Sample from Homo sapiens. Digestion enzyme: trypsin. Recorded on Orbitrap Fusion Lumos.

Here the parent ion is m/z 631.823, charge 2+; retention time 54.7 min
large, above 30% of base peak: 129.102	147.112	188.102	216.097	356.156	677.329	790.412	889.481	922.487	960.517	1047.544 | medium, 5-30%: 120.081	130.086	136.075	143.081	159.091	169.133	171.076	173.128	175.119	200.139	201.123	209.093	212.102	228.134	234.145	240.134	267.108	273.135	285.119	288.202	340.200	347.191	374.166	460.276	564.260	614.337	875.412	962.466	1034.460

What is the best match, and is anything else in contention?
1) NTSAVLGC(cam)LAEK, probability 0.99

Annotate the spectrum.
129.102,y1-H2O+
130.086,y1-NH3+
147.112,y1+
188.102,a2+
216.097,b2+
285.119,b3-H2O+
347.191,y3+
356.156,b4-H2O+
374.166,b4+
460.276,y4+
677.329,y6+
790.412,y7+
889.481,y8+
960.517,y9+
1047.544,y10+

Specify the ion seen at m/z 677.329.
The peak at m/z 677.329 comes from y6+, that is, the last 6 residues (GCLAEK), charge 1+.